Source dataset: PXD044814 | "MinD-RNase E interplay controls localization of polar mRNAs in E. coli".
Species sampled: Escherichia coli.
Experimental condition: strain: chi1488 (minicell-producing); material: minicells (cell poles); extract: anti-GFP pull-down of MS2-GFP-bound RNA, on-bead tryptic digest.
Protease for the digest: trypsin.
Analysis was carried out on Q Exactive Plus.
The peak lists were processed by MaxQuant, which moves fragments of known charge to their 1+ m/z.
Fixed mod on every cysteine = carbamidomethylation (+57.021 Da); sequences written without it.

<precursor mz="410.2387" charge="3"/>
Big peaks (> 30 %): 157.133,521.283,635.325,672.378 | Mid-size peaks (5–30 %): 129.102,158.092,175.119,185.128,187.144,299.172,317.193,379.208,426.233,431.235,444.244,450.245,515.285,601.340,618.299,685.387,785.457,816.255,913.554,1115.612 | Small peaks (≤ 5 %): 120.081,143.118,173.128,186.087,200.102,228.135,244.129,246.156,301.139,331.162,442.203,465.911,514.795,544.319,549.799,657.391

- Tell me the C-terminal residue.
  Arginine, i.e. R.

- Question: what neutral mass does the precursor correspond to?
  Multiplying (m/z − 1.00728) by 3 gives a neutral mass of 1227.694 Da.

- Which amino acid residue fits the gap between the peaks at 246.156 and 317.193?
  gap=71.037; residue=alanine (A); residue mass=71.037

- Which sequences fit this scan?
  - ISDKLAGINAAR [secure]

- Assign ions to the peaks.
  158.092 y1-NH3, 173.128 a2, 175.119 y1, 246.156 y2, 299.172 int. INA, 317.193 y3, 331.162 int. SDK, 426.233 b4-H2O, 431.235 y4, 444.244 b4, 514.795 y10²⁺, 544.319 y5, 549.799 y11-NH3²⁺, 601.340 y6, 657.391 a7, 672.378 y7, 685.387 b7, 785.457 y8, 913.554 y9, 1115.612 y11